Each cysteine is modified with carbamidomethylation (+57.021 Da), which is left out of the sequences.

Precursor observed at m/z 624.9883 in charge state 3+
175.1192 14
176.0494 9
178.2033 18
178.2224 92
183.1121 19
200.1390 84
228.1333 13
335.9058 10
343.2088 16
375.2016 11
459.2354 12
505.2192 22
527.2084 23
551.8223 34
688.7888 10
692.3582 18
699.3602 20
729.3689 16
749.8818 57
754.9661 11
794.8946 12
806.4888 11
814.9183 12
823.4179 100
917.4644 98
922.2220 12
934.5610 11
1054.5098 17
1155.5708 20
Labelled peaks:
175.1192,y1
200.1390,a2
228.1333,b2
343.2088,y3
375.2016,b3
459.2354,y7++
692.3582,y5
699.3602,y10++
749.8818,y11++
823.4179,y12++
917.4644,y7
1155.5708,y9
Assignment: NLFTK(+114.04)THPQWYPAR [secure]
Mods: a diglycine remnant of ubiquitin on K5
Formula: C87H125N25O22
Bonds covered: 8 of 13
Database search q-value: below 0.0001
Protein match: Very-long-chain enoyl-CoA reductase (TECR, Q9NZ01)
Location: 34-47
Taxon: Homo sapiens
Measured neutral mass: 1871.943 Da
Order taken from the database: N1-L2, T6-H7, P8-Q9, W10-Y11, P12-A13

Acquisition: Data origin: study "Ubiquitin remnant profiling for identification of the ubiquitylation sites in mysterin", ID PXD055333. The sample was taken from Homo sapiens. The sample: strain: HEK293T; material: cells; genotype: mysterin RZ finger mutant (H4509A) overexpression; extract: K-ε-GG ubiquitin remnant peptide enrichment. Peptides were generated by digestion with trypsin. Spectra were acquired by HCD fragmentation; the instrument was Orbitrap Fusion Lumos.